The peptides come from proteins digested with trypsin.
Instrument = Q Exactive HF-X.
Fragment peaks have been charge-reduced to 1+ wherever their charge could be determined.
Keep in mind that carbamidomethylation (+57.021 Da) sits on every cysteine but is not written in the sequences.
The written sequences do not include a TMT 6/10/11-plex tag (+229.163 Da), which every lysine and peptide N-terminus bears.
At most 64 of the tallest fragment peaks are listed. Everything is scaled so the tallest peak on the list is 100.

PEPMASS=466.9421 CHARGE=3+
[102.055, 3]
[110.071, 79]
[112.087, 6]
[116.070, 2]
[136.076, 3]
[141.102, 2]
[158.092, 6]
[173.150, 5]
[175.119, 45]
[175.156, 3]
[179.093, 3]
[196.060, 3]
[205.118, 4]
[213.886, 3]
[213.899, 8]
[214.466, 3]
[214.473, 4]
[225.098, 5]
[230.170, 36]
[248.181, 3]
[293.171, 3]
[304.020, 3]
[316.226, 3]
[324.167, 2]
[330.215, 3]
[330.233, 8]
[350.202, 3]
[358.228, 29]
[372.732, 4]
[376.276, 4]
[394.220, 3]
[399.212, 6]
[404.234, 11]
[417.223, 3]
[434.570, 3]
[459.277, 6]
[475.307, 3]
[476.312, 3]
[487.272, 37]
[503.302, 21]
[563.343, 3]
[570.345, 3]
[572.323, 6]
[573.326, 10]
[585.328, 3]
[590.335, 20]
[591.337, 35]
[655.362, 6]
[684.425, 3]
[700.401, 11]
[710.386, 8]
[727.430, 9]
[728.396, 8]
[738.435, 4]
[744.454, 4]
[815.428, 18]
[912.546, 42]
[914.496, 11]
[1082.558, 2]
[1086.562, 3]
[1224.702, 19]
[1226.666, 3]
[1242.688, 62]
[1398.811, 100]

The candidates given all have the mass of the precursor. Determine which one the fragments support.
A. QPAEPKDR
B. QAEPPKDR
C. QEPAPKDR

Answer: C (QEPAPKDR).

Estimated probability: 0.95
Assignments: 102.055 imm E; 112.087 imm R-NH3; 158.092 y1-NH3; 175.119 y1; 230.170 tag ion; 330.233 a1; 358.228 b1; 372.732 y4^2; 459.277 a2; 487.272 b2; 570.345 int. PKD; 655.362 b4; 727.430 y4-NH3; 738.435 int. PAPKD; 744.454 y4; 912.546 y6; 1224.702 b7; 1398.811 p